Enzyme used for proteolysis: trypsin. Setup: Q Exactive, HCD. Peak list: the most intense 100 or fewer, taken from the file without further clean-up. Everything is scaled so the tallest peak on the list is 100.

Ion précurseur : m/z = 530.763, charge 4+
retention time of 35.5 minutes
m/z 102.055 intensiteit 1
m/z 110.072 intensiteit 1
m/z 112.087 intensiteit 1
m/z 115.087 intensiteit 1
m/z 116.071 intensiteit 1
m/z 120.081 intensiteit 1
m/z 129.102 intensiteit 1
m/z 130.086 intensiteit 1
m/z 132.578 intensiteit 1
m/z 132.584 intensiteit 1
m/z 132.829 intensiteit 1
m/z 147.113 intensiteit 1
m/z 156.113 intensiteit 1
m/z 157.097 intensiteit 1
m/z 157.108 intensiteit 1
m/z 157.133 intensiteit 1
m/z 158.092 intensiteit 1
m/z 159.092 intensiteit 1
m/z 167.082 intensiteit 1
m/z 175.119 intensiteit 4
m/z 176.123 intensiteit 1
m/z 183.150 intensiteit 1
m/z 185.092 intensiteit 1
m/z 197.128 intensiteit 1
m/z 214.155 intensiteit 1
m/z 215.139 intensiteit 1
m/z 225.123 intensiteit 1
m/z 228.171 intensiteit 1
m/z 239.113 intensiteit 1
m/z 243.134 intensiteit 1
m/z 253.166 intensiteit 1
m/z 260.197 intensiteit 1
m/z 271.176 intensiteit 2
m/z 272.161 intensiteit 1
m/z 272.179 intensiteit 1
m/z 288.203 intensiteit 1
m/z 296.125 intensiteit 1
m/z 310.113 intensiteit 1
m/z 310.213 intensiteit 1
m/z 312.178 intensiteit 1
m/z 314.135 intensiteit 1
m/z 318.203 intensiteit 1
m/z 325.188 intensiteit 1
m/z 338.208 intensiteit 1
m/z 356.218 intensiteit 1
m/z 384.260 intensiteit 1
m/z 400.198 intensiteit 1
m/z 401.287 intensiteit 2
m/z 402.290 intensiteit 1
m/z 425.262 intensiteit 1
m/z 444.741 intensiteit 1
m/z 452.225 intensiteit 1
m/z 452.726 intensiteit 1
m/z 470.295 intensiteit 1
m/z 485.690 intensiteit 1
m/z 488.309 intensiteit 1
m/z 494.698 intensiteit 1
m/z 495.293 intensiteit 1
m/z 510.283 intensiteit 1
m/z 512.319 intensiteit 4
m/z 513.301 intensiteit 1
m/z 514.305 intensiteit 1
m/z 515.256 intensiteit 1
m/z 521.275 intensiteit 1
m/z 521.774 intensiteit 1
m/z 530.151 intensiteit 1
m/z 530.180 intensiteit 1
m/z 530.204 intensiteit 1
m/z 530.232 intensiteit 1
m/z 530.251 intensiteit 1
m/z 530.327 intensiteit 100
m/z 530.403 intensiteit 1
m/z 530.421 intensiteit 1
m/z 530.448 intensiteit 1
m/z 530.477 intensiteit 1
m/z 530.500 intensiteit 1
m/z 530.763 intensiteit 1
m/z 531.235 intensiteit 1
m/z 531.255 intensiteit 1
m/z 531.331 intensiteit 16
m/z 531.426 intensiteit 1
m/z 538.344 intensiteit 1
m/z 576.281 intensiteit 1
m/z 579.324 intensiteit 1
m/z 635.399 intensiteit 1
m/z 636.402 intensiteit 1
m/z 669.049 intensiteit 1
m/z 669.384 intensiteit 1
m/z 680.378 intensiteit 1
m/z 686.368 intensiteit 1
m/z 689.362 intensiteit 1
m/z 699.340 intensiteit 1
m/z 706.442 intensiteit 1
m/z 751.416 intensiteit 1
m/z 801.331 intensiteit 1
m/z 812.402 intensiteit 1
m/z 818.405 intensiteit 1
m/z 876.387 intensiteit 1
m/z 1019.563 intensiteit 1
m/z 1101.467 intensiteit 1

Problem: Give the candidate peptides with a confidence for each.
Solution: TM[+15.9949]DYRGTM[+15.9949]IPSEAPLLHR
Reliability: 0.99

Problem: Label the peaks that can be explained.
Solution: 175.119 = y1 | 312.178 = y2 | 425.262 = y3 | 538.344 = y4 | 635.399 = y5 | 318.203 = y5 2+ | 706.442 = y6 | 1019.563 = y9 | 510.283 = y9 2+ | 494.698 = b8 2+ | 1101.467 = b9 | 157.108 = y1-H2O | 158.092 = y1-NH3 | 185.092 = b2-CH4SO | 485.690 = b8-H2O 2+ | 530.763 = precursor 4+ | 296.125 = internal PSE-H2O | 314.135 = internal PSE | 102.055 = imm(E) | 110.072 = imm(H) | 112.087 = imm(R-NH3) | 176.123 = y1 M+1 | 636.402 = y5 M+1

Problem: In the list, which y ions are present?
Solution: y1, y2, y3, y4, y5, y6 and y9.

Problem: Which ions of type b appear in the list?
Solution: b8 and b9.